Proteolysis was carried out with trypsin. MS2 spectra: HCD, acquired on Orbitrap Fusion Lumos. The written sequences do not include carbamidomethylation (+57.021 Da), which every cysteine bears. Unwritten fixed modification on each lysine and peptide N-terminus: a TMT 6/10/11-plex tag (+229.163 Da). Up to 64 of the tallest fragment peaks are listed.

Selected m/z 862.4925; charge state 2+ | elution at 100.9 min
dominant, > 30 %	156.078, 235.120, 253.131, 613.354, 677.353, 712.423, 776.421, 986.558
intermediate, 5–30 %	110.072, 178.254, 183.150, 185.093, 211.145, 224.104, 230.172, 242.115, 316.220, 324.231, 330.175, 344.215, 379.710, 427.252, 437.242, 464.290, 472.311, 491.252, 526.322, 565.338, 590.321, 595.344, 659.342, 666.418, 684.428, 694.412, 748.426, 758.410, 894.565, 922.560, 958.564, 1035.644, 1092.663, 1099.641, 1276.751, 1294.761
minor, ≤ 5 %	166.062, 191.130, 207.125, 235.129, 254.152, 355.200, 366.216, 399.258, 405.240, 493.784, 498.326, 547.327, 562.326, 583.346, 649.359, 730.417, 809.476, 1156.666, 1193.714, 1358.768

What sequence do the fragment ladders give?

In neutral form, the 2+ precursor at m/z 862.4925 has a mass of 1722.970 Da.

y series, C-terminal residue first, counted from water plus a proton (19.018):
y1 156.078: +137.060 = H
y2 253.131: +97.053 = P
y3 366.216: +113.085 = L/I
Remaining mass between the last y ion and MH+: 1357.76 = a gap of unknown composition

b ladder, starting at 1.007 for a proton, read from the N-terminus:
b1 344.215: +343.208 = N with the terminal +229.16
b2 491.252: +147.037 = M(+15.99)
b3 590.321: +99.069 = V
b4 677.353: +87.032 = S
b5 776.421: +99.068 = V
b7 986.558: +210.137 = a gap that fits L/I + P (order open)
b8 1099.641: +113.083 = L/I
b9 1156.666: +57.025 = G
b11 1358.768: +202.102 = maybe T + T
From the final b ion to the full peptide (MH+, water subtracted): 347.20 = a gap of unknown composition

What the steps support is NM[+15.9949]VSV(210.137 Da)LG(202.102 Da)LPH; they leave the rest open. L = Leu or Ile.

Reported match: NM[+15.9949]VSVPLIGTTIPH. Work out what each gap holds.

210.137: PL, 210.137 by calculation
202.102: TT, 202.095 by calculation
Total: 1722.954 Da calculated, 1722.970 Da from the precursor.

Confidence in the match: 99%
Annotation: 253.131 [y2], 235.120 [y2-H2O], 156.078 [y1], 776.421 [b5], 712.423 [b5-CH4SO], 986.558 [b7], 613.354 [b4-CH4SO], 677.353 [b4], 110.072 [imm(H)], 922.560 [b7-CH4SO], 748.426 [a5], 211.145 [PL internal], 183.150 [PL-CO internal], 590.321 [b3], 1035.644 [b8-CH4SO], 526.322 [b3-CH4SO], 758.410 [b5-H2O], 1099.641 [b8], 344.215 [b1], 230.172 [cleaved tag], 491.252 [b2], 427.252 [b2-CH4SO], 659.342 [b4-H2O], 958.564 [a7], 316.220 [a1], 1092.663 [b9-CH4SO], 324.231 [PLI internal], 1294.761 [b11-CH4SO], 1358.768 [b11], 1156.666 [b9], 562.326 [a3], 583.346 [PLIGTT internal], 1193.714 [b10-CH4SO], 366.216 [y3], 809.476 [b6-CH4SO], 649.359 [a4]